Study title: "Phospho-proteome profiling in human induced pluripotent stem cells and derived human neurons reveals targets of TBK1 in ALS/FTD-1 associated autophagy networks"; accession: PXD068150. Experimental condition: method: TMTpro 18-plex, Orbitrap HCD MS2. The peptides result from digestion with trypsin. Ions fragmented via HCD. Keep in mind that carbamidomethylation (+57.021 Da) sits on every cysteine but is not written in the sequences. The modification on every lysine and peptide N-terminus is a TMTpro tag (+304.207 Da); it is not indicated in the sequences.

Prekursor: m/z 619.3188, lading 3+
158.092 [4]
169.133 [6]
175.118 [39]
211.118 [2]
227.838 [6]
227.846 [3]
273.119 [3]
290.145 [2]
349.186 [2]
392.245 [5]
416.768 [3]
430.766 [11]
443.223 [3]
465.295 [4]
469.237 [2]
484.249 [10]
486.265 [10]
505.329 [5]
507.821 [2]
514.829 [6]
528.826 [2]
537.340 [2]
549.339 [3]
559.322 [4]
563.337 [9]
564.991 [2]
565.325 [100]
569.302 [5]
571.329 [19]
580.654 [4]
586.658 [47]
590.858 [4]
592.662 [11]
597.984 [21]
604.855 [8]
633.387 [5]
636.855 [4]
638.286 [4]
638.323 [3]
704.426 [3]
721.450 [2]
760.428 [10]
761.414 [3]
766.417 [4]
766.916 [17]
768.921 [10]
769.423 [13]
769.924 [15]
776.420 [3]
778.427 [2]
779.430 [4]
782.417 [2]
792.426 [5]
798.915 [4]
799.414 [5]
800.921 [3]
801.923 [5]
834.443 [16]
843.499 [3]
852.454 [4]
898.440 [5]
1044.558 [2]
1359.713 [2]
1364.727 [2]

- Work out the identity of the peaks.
  175.118 y1, 290.145 y2, 486.265 y4, 392.245 b1, 505.329 b2, 633.387 b3, 704.426 b4, 430.766 b5^2, 528.826 b7^2, 158.092 y1-NH3, 273.119 y2-NH3, 469.237 y4-NH3, 569.302 y5-CH4SO, 898.440 y8-H3PO4, 843.499 b5-NH3, 563.337 b8-H3PO4^2, 636.855 b9-H3PO4^2, 792.426 b12-H3PO4^2, 586.658 prec-H3PO4^3, 597.984 prec-CH4SO^3

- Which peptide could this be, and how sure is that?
  1) SLQARPVS(+79.97)M(+15.99)PVDR (confident)

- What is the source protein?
  1-phosphatidylinositol 4,5-bisphosphate phosphodiesterase eta-1 (PLCH1, Q4KWH8), residues 963 to 975.

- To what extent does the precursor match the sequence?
  We calculate m/z 619.3189, so the error is -0.1 ppm.